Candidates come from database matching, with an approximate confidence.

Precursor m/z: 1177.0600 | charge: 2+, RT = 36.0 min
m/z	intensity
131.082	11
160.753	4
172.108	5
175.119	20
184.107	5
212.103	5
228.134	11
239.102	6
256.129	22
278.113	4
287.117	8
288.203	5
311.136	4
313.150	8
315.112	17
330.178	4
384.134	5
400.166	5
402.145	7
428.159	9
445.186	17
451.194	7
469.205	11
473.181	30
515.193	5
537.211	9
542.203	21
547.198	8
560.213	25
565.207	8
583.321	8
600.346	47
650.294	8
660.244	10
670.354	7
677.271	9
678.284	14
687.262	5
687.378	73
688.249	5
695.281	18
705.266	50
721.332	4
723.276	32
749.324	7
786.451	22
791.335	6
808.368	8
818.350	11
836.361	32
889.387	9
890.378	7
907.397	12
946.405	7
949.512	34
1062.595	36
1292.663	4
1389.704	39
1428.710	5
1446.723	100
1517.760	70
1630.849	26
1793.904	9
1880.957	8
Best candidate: (cam)-TPGC(cam)SYLAGPDDIYVSPSQIR
Match probability: 60%
Other contenders: anything else, probability 40%
Fragment ions:
ion	m/z
a1	131.08
y1	175.12
a2	228.13
b2	256.13
y2	288.20
b3	313.15
internal-PGC(cam)	315.11
internal-PGC(cam)S	402.15
a4	445.19
b4	473.18
b5-18	542.20
b5	560.21
internal-PGC(cam)SY	565.21
y5-17	583.32
y5	600.35
y6-17	670.35
y6	687.38
a6	695.28
b6-18	705.27
b6	723.28
y7	786.45
a7	808.37
b7-18	818.35
b7	836.36
b8-18	889.39
b8	907.40
b9-18	946.41
y8	949.51
y9	1062.60
y12	1389.70
y13-18	1428.71
y13	1446.72
y14	1517.76
y15	1630.85
y16	1793.90

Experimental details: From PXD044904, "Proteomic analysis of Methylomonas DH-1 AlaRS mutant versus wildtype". The sample was prepared from Methylomonas sp. Experimental condition: strain: DH-1; material: cells; medium: nitrate mineral salts medium with 20% methane. The enzyme used for digestion was trypsin. Mass spectrometer Q Exactive Plus, fragmentation HCD.